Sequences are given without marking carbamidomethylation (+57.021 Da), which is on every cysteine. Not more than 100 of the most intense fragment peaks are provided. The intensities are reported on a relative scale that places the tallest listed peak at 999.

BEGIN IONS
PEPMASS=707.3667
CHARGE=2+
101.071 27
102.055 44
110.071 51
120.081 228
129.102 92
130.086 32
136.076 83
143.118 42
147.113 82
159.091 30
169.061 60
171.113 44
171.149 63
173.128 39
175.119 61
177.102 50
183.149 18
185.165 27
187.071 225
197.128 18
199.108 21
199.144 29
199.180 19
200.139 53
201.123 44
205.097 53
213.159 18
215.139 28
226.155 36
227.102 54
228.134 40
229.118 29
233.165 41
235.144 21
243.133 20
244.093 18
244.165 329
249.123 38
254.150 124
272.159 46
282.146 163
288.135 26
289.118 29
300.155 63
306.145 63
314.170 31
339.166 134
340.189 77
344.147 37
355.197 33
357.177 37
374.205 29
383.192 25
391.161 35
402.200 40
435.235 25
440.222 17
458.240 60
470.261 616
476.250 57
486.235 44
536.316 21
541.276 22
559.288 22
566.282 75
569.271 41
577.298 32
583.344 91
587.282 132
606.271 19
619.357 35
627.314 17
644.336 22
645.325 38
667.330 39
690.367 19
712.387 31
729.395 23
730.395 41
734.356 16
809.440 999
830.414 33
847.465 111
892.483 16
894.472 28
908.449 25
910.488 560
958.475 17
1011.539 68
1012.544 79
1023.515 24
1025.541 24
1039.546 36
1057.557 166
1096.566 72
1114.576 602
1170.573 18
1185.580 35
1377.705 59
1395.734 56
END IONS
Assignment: EGIGFTPEIPEPK (confidence 99%)
Mods: none
Chemical formula: C65H100N14O21
Calculated mass: 1412.7187 Da
Explained intensity: 73%
Bond coverage: 10 of 12
Measured neutral mass: 1412.719 Da
Annotation:
a1 102.055
imm F 120.081
y1-H2O 129.102
y1-NH3 130.086
int(GI-CO) 143.118
y1 147.113
b2-H2O 169.061
int(GI) 171.113
int(GF-CO) 177.102
b2 187.071
int(TP) 199.108
int(GF) 205.097
int(EI-CO) 215.139
y2-H2O 226.155
int(PE) 227.102
int(GIG) 228.134
int(EI) 243.133
y2 244.165
int(FT) 249.123
a3 272.159
b3-H2O 282.146
int(GFT-H2O) 288.135
b3 300.155
int(GFT) 306.145
b4-H2O 339.166
int(PEI) 340.189
y3-H2O 355.197
b4 357.177
y4 470.261
b5-H2O 486.235
int(PEIPE) 566.282
y5 583.344
b6-H2O 587.282
y6 712.387
y7 809.440
y8-H2O 892.483
y8 910.488
b10-H2O 1023.515
y9-H2O 1039.546
y9 1057.557
y10-H2O 1096.566
y10 1114.576
b11 1170.573

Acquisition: Sample: Nicotiana benthamiana. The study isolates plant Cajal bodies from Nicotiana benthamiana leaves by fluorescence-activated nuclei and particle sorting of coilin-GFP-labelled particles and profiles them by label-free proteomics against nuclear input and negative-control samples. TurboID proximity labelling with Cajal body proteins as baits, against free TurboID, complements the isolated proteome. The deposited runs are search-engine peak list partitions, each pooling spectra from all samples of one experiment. Sample conditions: material: leaf nuclear fractions and isolated Cajal bodies; extract: fluorescence-activated sorted nuclei and particles, crosslink reversed; method: label-free, Orbitrap Exploris 480, top20 HCD; pooled peak list. enzyme=trypsin. Note that fragments of known charge are reported as if singly charged.